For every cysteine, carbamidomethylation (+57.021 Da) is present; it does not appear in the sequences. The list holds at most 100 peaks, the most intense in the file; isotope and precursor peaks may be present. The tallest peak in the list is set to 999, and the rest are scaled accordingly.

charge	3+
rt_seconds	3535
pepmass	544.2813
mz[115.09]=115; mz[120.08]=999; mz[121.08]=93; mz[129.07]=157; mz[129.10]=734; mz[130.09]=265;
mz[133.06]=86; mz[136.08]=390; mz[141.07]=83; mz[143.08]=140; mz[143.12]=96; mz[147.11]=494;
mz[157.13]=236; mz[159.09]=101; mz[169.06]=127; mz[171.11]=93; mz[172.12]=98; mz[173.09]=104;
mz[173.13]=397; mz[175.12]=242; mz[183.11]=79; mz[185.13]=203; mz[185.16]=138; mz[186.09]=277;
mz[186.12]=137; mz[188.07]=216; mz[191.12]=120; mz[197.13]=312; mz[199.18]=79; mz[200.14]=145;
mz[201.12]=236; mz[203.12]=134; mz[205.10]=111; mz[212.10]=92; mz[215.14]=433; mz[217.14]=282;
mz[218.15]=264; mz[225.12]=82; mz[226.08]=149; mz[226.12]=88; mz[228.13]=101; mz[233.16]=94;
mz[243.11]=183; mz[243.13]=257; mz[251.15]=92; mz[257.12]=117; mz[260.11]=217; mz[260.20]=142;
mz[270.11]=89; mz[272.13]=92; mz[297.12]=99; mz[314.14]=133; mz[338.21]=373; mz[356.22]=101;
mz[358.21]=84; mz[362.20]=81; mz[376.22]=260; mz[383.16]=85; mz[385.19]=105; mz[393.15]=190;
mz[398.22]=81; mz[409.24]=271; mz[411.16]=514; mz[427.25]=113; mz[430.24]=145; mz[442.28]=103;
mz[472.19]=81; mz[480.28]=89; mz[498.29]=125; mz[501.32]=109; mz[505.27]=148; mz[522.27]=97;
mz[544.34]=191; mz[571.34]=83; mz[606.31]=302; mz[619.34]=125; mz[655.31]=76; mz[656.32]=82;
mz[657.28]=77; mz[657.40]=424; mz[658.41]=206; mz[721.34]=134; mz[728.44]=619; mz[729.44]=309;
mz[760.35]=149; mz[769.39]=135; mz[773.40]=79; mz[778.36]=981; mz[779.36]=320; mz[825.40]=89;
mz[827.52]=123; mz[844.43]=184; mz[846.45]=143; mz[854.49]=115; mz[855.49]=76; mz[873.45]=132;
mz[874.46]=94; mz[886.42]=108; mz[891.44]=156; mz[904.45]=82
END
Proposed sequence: unknown
Neutral mass: 1629.822 Da

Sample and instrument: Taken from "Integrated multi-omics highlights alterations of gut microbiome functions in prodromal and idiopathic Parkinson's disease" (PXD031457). Proteolytic enzyme: trypsin. Spectra were acquired on Q Exactive HF.